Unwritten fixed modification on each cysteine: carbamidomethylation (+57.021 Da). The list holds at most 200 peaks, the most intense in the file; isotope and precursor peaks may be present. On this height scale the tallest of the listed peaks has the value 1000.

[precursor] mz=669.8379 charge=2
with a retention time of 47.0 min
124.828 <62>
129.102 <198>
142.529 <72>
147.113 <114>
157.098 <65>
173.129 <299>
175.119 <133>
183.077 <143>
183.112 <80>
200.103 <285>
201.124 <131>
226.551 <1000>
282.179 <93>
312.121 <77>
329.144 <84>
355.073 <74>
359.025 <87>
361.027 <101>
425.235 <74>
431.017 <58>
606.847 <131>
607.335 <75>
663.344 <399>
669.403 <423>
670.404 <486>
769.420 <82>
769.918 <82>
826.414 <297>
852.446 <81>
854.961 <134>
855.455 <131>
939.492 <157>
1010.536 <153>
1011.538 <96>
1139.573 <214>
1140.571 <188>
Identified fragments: [(175.119, "y_1+"), (663.344, "y_5+"), (826.414, "y_6+"), (939.492, "y_7+"), (1010.536, "y_8+"), (1139.573, "y_9+"), (200.103, "b_2+"), (329.144, "b_3+"), (183.077, "b_2-NH3+"), (312.121, "b_3-NH3+"), (1011.538, "y_8+ M+1"), (1140.571, "y_9+ M+1")]
Peptide call: AQEALYPVYER
Chance of being right: 99%
Elemental formula: C61H91N15O19 | Bond coverage: 6 of 10 | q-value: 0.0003 | Precursor neutral mass: 1337.661 Da | Residues the ladder does not order: A1-Q2, P7-E10

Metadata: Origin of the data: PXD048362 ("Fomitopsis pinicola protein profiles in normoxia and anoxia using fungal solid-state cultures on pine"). Derived from Fomitopsis pinicola. Peptides were generated by digestion with trypsin. Run on Orbitrap Exploris 480.